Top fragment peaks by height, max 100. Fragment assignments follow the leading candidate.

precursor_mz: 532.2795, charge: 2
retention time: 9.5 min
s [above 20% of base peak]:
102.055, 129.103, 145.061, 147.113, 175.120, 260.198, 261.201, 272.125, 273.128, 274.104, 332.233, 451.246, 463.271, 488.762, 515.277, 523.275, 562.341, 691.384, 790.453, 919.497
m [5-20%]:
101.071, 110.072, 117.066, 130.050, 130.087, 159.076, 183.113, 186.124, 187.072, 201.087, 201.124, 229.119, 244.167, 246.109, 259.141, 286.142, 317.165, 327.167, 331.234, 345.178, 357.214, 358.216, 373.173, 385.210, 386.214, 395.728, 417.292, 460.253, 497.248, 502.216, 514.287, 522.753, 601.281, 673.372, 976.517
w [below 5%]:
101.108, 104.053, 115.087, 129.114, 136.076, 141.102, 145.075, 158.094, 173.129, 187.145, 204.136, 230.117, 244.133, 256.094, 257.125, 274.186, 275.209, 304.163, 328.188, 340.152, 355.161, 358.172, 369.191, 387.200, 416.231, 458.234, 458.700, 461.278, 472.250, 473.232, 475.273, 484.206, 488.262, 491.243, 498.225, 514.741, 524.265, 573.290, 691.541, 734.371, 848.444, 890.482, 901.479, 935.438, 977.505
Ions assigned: 101.108 immonium K, 102.055 immonium E, 104.053 immonium M, 117.066 a2, 129.103 y1-H2O, 130.087 y1-NH3, 145.061 b2, 147.113 y1, 159.076 GE-CO internal, 186.124 GK internal, 187.072 GE internal, 201.124 EV-CO internal, 229.119 EV internal, 246.109 a3, 256.094 b3-H2O, 274.104 b3, 275.209 y2, 286.142 GEV internal, 317.165 MGK internal, 328.188 VEV internal, 332.233 y3, 345.178 a4, 355.161 b4-H2O, 373.173 b4, 395.728 y7^2, 416.231 VMGK internal, 451.246 y8-H2O^2, 460.253 y8^2, 463.271 y4, 484.206 b5-H2O, 488.762 y9^2, 502.216 b5, 523.275 prec-H2O^2, 562.341 y5, 573.290 a6, 601.281 b6, 673.372 y6-H2O, 691.384 y6, 790.453 y7, 901.479 y8-H2O, 919.497 y8, 976.517 y9
Peptide matches:
1. SGEVEVMGKK 99%
Formula: C44H78N12O16S
Monoisotopic mass: 1062.5379 Da
Precursor error: +6.1 ppm
Share of listed intensity explained: 65%
Bond coverage: 9 of 9
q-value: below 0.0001
Organism: Nitratidesulfovibrio vulgaris
Neutral mass: 1062.544 Da

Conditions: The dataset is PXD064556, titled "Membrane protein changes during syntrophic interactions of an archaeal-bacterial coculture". The study's record names Nitratidesulfovibrio vulgaris str. Hildenborough and Methanococcus maripaludis S2. Sample conditions: material: whole cells; medium: CCMA medium, anaerobic, 37 °C; time: stationary phase. The digestion used trypsin. The measurements used Orbitrap Exploris 480 as the mass spectrometer and HCD for fragmentation.